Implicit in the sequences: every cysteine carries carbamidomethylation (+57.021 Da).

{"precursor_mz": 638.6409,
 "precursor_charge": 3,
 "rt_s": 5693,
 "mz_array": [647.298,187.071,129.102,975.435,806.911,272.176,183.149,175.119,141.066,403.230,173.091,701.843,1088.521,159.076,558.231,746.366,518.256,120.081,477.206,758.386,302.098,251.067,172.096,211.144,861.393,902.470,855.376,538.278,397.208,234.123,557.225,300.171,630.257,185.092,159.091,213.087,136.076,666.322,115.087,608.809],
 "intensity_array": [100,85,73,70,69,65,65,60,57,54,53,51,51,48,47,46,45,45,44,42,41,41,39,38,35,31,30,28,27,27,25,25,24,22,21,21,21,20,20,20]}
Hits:
1. ADDPLADKLNDVEDVER (very strong)
Mods: none | Chemical formula: C79H128N22O33 | Matched intensity: 60% | Residues the ladder does not order: A1-D2, V15-E16
Ions assigned: {"159.076": "a_2", "175.119": "y_1", "183.149": "internal-PL-CO", "185.092": "internal-DP-CO", "187.071": "b_2", "211.144": "internal-PL", "213.087": "internal-DP", "302.098": "b_3", "397.208": "internal-DPLA", "403.230": "y_3", "518.256": "y_4", "538.278": "y_14³⁺", "608.809": "y_10²⁺", "647.298": "y_5", "666.322": "y_11²⁺", "701.843": "y_12²⁺", "746.366": "y_6", "758.386": "y_13²⁺", "806.911": "y_14²⁺", "861.393": "y_7", "975.435": "y_8", "1088.521": "y_9"}

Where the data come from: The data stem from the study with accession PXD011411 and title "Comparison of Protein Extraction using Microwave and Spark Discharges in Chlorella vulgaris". Source species: Chlorella vulgaris. Proteolysis was carried out with trypsin. Instrument: Q Exactive, HCD.